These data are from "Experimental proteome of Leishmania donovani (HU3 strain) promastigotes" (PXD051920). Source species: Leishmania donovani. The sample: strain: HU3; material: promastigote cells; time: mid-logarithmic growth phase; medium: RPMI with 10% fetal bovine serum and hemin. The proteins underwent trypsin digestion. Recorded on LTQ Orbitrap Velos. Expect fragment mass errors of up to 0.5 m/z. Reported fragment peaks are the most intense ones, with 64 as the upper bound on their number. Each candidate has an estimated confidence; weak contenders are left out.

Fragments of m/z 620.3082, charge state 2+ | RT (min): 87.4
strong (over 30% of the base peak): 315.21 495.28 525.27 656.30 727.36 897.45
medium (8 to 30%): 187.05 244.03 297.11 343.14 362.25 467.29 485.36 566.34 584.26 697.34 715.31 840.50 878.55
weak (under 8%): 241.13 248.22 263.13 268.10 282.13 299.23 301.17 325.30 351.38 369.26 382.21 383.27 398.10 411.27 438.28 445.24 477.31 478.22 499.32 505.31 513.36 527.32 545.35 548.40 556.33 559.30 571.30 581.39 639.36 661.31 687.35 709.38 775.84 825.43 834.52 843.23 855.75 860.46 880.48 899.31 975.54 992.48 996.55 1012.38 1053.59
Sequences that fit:
  GEGVGLAMYNTK (0.99)
Calculated mass: 1238.5965 Da | Mass error: +4.3 ppm | Explained intensity: 82% | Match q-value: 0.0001 | Precursor neutral mass: 1238.602 Da | Order not fixed by the main ion series: G1-E2, T11-K12
What each peak is: 727.36 is y6; 897.45 is y8; 656.30 is y5; 525.27 is y4; 315.21 is a4; 495.28 is b6-18; 840.50 is y7; 566.34 is b7-18; 343.14 is b4; 715.31 is b8; 362.25 is y3; 584.26 is b7; 697.34 is b8-18; 244.03 is b3; 878.55 is b9; 485.36 is a6; 187.05 is b2; 709.38 is y6-18; 880.48 is y8-17; 513.36 is b6; 527.32 is y10^2; 860.46 is b9-18; 639.36 is y5-17; 382.21 is b5-18; 996.55 is y9; 1053.59 is y10; 992.48 is b10; 248.22 is y2; 556.33 is a7; 687.35 is a8